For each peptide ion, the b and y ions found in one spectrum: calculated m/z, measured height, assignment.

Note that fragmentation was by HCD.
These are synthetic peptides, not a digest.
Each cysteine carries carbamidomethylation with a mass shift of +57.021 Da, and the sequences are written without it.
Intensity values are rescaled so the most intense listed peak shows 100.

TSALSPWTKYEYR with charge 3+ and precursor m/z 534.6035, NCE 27
175.119 2 y1
189.087 27 b2
260.124 8 b3
315.648 1 y4^2
338.182 12 y2
373.208 2 b4
379.695 1 y5^2
430.219 1 y6^2
460.240 1 b5
467.225 2 y3
523.259 6 y7^2
557.293 1 b6
571.785 61 y8^2
615.301 65 y9^2
630.288 9 y4
671.843 39 y10^2
707.362 100 y11^2
750.878 37 y12^2
758.383 5 y5
859.431 8 y6
1045.510 3 y7
1142.563 7 y8
1229.595 2 y9

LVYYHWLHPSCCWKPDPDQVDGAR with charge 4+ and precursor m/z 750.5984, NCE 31
175.119 16 y1
213.160 57 b2
303.178 58 y3
376.223 14 b3
418.204 33 y4
429.209 31 y8^2
517.273 18 y5
535.249 17 y10^2
599.297 8 y11^2
629.942 33 y16^3
645.331 27 y6
676.345 9 b5
714.994 12 b16^3
760.358 8 y7
775.349 7 y19^3
821.036 23 y20^3
852.367 13 y14^2
857.411 100 y8
862.425 8 b6
875.390 16 y21^3
895.883 8 y15^2
901.900 8 b13^2
929.745 43 y22^3
944.409 46 y16^2
972.438 7 y9
975.509 16 b7
1012.939 15 y17^2
1069.481 66 y18^2
1069.491 66 y10
1071.987 8 b16^2
1112.568 15 b8
1162.520 10 y19^2

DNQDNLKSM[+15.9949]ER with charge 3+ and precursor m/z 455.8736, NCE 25
175.119 28 y1
230.077 33 b2
269.618 12 y4^2
333.666 28 y5^2
358.136 10 b3
390.208 14 y6^2
447.229 34 y7^2
504.743 95 y8^2
538.229 47 y4
568.772 100 y9^2
666.324 13 y5

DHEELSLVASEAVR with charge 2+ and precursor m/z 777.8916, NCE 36
175.119 16 y1
253.093 100 b2
274.187 2 y2
345.224 9 y3
382.136 43 b3
462.227 1 b8^2
474.267 2 y4
511.178 29 b4
561.299 6 y5
624.262 7 b5
632.336 19 y6
711.294 4 b6
720.378 2 y13^2
731.405 20 y7
824.378 2 b7
844.489 17 y8
923.447 2 b8
931.521 47 y9
994.484 1 b9
1044.605 28 y10
1173.647 33 y11
1302.690 36 y12

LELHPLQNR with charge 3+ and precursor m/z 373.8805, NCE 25
175.119 2 y1
243.134 8 b2
247.142 1 b4^2
289.162 2 y2
295.668 1 b5^2
314.182 15 y5^2
382.712 29 y6^2
417.220 9 y3
439.254 11 y7^2
493.277 2 b4
503.775 33 y8^2
530.305 6 y4
590.330 1 b5
627.357 100 y5
703.414 1 b6
764.416 3 y6

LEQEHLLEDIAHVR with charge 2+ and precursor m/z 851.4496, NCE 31
175.119 27 y1
243.134 14 b2
274.187 10 y2
371.193 16 b3
411.246 15 y3
482.283 19 y4
500.235 9 b4
533.306 1 y9^2
595.367 55 y5
601.836 33 y10^2
637.294 37 b5
666.357 6 y11^2
710.394 28 y6
714.859 1 b12^2
730.386 11 y12^2
750.378 35 b6
794.908 10 y13^2
839.437 49 y7
863.462 12 b7
952.521 100 y8
992.505 5 b8
1065.605 67 y9
1107.532 11 b9
1202.664 34 y10
1220.616 4 b10
1291.653 4 b11
1331.707 11 y11
1428.712 2 b12
1459.765 4 y12
1527.780 2 b13

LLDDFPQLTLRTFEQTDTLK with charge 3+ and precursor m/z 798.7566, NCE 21
147.113 1 y1
227.175 44 b2
342.202 10 b3
361.245 1 y3
457.229 10 b4
577.319 2 y5
604.298 15 b5
619.822 2 y10^2
656.867 1 b11^2
676.364 2 y11^2
705.378 2 y6
726.888 7 y12^2
783.430 4 y13^2
834.420 2 y7
847.460 2 y14^2
895.986 80 y15^2
942.493 2 b8
969.520 17 y16^2
1027.034 17 y17^2
1084.547 100 y18^2
1141.089 8 y19^2

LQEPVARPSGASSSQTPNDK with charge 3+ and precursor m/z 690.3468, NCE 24
147.113 1 y1
242.150 46 b2
371.193 27 b3
473.235 4 y4
553.801 1 b11^2
574.283 2 y5
597.317 1 b12^2
638.294 1 y13^2
684.349 5 b14^2
716.345 2 y14^2
751.863 3 y15^2
789.374 2 y7
794.452 1 b7
798.902 1 b16^2
801.398 3 y16^2
847.429 1 b17^2
849.924 100 y17^2
876.406 2 y8
914.445 78 y18^2
963.438 1 y9
978.474 2 y19^2
1275.581 1 y13

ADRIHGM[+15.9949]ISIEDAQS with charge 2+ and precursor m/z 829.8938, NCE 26
234.108 21 y2
305.146 6 y3
343.172 2 b3
399.190 3 b7^2
420.173 5 y4
455.732 3 b8^2
456.257 10 b4
499.248 12 b9^2
549.215 9 y5
555.790 5 b10^2
593.315 32 b5
620.311 28 b11^2
650.337 4 b6
662.299 3 y6
677.825 81 b12^2
713.343 72 b13^2
736.862 4 y13^2
749.331 5 y7
777.372 100 b14^2
797.372 7 b7
862.415 2 y8
910.456 24 b8
997.488 9 b9
1066.472 4 y10
1110.572 23 b10
1203.531 3 y11
1239.615 15 b11
1354.642 14 b12
1425.679 16 b13

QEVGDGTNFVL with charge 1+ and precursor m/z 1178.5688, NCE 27
258.108 32 b2
357.177 38 b3
687.294 58 b7
801.337 73 b8
921.468 55 y9
948.406 78 b9
1047.474 100 b10